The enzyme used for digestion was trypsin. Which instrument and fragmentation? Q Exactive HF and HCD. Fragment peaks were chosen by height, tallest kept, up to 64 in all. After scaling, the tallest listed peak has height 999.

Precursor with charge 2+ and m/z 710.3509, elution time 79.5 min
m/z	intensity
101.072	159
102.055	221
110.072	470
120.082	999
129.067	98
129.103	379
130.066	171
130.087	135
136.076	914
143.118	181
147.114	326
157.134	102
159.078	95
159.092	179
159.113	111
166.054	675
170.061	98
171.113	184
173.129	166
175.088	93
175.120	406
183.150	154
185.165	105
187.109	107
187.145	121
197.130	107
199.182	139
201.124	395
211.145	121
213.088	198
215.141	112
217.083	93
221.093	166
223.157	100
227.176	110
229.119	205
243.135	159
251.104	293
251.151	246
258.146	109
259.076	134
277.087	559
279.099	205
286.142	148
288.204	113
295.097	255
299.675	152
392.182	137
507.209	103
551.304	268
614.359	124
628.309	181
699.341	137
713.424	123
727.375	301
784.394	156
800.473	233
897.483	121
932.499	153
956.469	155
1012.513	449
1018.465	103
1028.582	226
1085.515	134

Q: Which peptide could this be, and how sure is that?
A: HLTEFVGLDIEM(ox) [very strong]

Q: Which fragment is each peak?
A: 102.055 immonium E | 110.072 immonium H | 120.082 immonium F | 166.054 y1 | 223.157 a2 | 251.151 b2 | 277.087 y2-H2O | 286.142 int(GLD) | 295.097 y2 | 628.309 b5 | 727.375 b6 | 784.394 b7 | 897.483 b8 | 1012.513 b9

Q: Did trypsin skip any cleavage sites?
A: Missed sites: 0.

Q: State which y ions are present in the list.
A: y1 and y2.

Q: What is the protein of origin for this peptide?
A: Aspartate--tRNA ligase, cytoplasmic (DARS1, P14868), residues 282 to 293.

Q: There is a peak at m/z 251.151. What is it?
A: m/z 251.151 corresponds to b2, i.e. the first 2 residues (HL), charge 1+.